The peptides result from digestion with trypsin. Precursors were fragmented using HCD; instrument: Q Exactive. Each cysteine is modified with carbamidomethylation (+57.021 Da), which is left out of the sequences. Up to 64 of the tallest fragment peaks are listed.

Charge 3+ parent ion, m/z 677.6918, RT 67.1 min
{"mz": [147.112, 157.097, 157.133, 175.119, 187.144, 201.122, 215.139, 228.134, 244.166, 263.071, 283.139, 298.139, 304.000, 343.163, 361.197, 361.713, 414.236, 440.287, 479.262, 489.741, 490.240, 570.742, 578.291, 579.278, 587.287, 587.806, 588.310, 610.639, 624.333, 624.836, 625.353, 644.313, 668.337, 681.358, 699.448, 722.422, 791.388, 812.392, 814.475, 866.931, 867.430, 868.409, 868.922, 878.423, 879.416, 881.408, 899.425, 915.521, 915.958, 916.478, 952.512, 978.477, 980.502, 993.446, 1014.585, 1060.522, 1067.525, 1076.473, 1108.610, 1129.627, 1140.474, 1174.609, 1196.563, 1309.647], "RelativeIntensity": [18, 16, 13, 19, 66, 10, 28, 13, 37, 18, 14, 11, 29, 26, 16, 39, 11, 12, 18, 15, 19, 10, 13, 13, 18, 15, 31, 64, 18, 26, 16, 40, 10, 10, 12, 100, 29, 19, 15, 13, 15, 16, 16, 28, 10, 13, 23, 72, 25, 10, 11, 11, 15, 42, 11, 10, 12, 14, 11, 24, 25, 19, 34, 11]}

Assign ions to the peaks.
[(147.11, "y1+ +K"), (244.17, "y2+ +P"), (440.29, "y4+ +PV"), (722.42, "y7+ +PGQ"), (361.71, "y7++"), (215.14, "b2+ +TL"), (681.36, "b6+"), (812.39, "b7+ +M"), (899.43, "b8+ +S"), (1067.53, "b10+ +PA"), (1196.56, "b11+ +E"), (1309.65, "b12+ +I"), (978.48, "b9-H2O+"), (489.74, "b9-H2O++"), (187.14, "a2+"), (283.14, "internal PGQ"), (298.14, "internal PAE"), (479.26, "internal PGQPV")]

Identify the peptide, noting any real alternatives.
TLESHLMSPAEIPGQPVPK (very high, 99%)
Apparently also in the isolation window: TLM(ox)DSFGPEWR [z=2] - y1+ 175.12, y2+ 361.20, y3+ 490.24, y5+ 644.31, y6+ 791.39, y8+ 993.45, y9+ 1140.47